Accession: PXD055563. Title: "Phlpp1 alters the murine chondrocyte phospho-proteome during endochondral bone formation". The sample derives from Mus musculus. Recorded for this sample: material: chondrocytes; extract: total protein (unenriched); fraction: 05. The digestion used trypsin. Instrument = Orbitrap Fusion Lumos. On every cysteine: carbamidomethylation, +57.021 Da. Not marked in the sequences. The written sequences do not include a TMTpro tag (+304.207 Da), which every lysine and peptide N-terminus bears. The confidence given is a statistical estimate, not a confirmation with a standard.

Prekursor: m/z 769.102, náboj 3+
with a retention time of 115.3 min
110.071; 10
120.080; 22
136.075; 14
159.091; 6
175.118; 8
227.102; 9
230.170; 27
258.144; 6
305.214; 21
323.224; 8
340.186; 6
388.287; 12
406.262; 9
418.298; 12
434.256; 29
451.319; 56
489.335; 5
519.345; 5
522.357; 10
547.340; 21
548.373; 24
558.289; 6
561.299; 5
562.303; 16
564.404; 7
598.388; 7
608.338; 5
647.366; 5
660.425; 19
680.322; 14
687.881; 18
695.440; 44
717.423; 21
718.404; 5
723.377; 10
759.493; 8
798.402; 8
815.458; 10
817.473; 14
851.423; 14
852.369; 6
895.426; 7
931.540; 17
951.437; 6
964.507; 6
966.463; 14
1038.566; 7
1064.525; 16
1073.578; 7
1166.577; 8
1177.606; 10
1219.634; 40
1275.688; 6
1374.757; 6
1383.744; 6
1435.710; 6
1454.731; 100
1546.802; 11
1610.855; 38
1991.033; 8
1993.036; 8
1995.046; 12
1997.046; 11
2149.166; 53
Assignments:
- y1, 451.319
- y2, 598.388
- y3, 695.440
- y9, 1275.688
- y10, 1374.757
- y10++, 687.881
- y12, 1546.802
- b1, 434.256
- b2, 547.340
- b3, 660.425
- b4, 759.493
- b6, 931.540
- b13, 1610.855
- a1, 406.262
- a2, 519.345
- imm F, 120.080
- cleaved tag, 305.214
What it could be:
* EILVGDVGATITDPFK with a sodium ion in place of a proton (+21.982 Da); the site is not settled - very likely, 90%
From protein: Destrin (Dstn, Q9R0P5)
Location: 54-69
Organism: Mus musculus
Measured neutral mass: 2304.284 Da